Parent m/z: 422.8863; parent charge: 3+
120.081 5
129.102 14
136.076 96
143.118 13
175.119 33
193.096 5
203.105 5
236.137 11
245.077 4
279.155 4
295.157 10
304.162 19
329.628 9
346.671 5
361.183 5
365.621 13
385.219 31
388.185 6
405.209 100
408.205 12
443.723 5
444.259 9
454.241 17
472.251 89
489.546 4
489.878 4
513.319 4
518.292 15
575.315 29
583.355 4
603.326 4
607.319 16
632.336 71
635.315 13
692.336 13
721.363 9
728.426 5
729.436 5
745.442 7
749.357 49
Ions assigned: 175.12 -> y1 +R | 304.16 -> y2 +E | 405.21 -> y3 +T | 203.11 -> y3++ | 518.29 -> y4 +I | 575.32 -> y5 +G | 632.34 -> y6 +G | 385.22 -> b3 +RID | 472.25 -> b4 +S | 635.32 -> b5 +Y | 692.34 -> b6 +G | 346.67 -> b6++ | 749.36 -> b7 +G | 388.19 -> y3-NH3 | 279.16 -> y5-H2O++ | 454.24 -> b4-H2O | 444.26 -> a4 | 607.32 -> a5 | 721.36 -> a7 | 136.08 -> imm(Y)
Proposed sequence: RIDSYGGITER
Posterior probability: 0.99
Elemental formula: C53H87N17O19; Calculated mass: 1265.6364 Da; Precursor error: +0.5 ppm; Backbone bonds with an ion: 8 of 10; Protein match: Nitrilase/cyanide hydratase and apolipoprotein N-acyltransferase (Amuc_2118, B2UPP9); Position in protein: 272-282; Species: Akkermansia muciniphila; Stretches of unproven order: R1-D3

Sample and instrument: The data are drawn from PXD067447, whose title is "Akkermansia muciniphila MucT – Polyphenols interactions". The analysed material came from Akkermansia muciniphila ATCC BAA-835. Experimental condition: strain: MucT (ATCC BAA-835); material: cells; medium: basal medium; treatment: vehicle control; time: 21 h. Digestion: trypsin. Instrument: Orbitrap Exploris 480 (fragmentation by HCD).